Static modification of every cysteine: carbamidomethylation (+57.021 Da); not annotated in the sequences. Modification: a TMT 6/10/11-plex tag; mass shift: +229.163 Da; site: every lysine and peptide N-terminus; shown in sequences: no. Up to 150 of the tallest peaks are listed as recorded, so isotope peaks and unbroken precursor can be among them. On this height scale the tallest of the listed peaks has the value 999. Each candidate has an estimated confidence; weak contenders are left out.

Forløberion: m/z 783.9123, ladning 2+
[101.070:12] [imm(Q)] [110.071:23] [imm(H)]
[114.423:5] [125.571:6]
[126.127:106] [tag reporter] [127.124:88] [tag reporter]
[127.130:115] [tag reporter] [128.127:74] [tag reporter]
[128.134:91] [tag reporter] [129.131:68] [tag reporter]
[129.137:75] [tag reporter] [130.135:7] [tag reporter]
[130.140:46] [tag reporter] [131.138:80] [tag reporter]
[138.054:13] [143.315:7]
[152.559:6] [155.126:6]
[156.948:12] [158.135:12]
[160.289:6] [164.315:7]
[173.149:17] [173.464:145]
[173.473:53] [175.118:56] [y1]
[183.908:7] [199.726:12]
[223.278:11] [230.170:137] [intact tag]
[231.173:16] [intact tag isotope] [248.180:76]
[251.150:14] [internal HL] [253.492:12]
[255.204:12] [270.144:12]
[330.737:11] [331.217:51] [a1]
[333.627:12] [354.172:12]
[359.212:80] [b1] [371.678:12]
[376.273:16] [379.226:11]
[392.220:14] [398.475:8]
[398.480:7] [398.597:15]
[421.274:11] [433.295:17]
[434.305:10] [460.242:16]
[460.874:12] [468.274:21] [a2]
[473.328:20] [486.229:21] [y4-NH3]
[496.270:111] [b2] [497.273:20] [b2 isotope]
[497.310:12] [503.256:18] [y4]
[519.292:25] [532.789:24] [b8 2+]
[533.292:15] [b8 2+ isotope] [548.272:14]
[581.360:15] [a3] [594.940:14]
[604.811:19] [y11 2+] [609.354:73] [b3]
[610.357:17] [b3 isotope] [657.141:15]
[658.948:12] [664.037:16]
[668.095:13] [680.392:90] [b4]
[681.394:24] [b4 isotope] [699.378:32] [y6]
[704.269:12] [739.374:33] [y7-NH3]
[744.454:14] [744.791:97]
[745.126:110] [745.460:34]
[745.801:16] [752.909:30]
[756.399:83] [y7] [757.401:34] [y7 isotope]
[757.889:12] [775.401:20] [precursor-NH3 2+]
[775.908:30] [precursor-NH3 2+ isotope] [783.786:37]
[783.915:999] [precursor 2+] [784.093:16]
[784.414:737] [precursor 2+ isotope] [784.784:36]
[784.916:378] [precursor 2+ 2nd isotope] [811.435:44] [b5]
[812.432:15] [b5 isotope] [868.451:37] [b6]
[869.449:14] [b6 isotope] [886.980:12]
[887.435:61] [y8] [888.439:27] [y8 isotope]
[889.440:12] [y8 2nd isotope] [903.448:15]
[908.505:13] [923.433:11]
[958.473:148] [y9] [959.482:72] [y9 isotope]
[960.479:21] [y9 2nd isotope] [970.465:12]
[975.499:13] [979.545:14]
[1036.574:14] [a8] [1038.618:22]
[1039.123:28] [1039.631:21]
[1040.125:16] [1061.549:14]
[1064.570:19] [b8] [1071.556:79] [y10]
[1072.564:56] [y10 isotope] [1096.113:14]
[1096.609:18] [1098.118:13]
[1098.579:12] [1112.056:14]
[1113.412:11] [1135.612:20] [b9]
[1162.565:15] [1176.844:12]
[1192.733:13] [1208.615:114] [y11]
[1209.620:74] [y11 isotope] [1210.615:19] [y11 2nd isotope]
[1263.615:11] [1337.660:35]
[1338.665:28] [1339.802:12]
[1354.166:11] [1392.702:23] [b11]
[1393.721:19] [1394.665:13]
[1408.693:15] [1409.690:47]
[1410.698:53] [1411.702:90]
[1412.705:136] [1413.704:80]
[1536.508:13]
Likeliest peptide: EHLAMGPVAQER
P(correct): 0.99
Alternatives: none
Elemental formula: C64[13C]4H112N19[15N]O20S
Theoretical neutral mass: 1565.8187 Da
Precursor mass error: -5.5 ppm
Share of listed intensity explained: 70%
Bond coverage: 9 of 11
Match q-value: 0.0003
Species: Chaetomium thermophilum
Order not shown by the fragments: P7-V8, Q10-E11

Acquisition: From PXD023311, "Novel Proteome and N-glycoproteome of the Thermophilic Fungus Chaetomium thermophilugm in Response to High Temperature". Organism of origin: Thermochaetoides thermophila. Protease for the digest: trypsin. For these measurements the instrument was Q Exactive Plus and fragmentation was done by HCD.